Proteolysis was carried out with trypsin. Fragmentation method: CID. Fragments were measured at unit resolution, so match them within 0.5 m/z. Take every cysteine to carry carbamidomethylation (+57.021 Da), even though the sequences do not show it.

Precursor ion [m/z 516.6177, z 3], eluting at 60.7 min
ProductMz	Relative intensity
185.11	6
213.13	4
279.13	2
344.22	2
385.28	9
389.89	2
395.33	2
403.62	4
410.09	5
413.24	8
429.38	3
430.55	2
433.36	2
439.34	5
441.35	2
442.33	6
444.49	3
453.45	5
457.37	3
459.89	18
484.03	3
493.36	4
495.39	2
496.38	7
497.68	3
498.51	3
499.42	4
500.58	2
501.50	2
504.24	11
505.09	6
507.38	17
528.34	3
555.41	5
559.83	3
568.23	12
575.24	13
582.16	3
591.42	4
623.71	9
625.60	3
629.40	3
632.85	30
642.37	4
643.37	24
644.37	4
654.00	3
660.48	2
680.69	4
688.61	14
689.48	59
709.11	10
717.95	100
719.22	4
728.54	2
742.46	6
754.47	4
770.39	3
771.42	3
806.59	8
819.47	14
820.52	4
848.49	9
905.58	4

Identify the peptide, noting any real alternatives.
- LGLEK(+8)EQVEESIR(+10) | 0.99

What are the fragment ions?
{"185.11": "y1", "385.28": "y3", "413.24": "b4", "568.23": "y9++", "632.85": "y10++", "643.37": "y5", "644.37": "y5 M+1", "689.48": "y11++", "709.11": "y12-H2O++", "717.95": "y12++", "742.46": "y6", "806.59": "b7", "905.58": "b8"}

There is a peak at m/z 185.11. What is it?
m/z 185.11 corresponds to y1, i.e. the last residue (R), charge 1+.

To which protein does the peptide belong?
Pyrroline-5-carboxylate reductase (proC, Q99TZ0), residues 192 to 204.

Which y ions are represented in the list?
y1, y3, y5, y6, y9, y10, y11 and y12.